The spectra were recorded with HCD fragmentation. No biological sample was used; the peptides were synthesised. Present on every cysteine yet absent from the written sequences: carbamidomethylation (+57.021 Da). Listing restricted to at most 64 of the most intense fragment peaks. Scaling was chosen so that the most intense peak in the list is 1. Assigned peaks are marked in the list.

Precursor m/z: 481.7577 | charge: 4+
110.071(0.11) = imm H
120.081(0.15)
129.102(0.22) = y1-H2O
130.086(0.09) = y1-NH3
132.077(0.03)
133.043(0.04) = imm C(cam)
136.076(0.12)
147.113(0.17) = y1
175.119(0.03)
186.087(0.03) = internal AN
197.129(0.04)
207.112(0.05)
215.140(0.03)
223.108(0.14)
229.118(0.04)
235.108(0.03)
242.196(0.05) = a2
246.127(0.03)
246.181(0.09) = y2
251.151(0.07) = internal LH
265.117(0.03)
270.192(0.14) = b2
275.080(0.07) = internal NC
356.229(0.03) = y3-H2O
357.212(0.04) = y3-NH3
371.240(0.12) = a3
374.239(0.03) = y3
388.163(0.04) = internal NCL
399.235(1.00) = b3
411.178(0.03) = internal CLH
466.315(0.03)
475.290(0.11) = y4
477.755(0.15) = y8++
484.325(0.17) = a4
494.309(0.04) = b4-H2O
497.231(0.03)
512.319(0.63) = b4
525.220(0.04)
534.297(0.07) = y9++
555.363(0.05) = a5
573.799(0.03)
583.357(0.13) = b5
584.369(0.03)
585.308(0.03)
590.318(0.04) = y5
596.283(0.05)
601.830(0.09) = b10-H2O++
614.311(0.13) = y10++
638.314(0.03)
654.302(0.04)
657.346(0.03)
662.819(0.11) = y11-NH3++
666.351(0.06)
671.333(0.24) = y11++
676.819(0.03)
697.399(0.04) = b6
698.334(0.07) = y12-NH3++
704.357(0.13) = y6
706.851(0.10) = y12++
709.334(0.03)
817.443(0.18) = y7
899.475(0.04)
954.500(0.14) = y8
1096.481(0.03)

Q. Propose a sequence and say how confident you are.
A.
* RIEIANCLHLNDTQVK (firm)

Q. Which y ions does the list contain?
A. y1, y2, y3, y4, y5, y6, y7, y8, y9, y10, y11 and y12.

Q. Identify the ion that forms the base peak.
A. The peak at m/z 399.235 comes from b3, that is, the first 3 residues (RIE), charge 1+.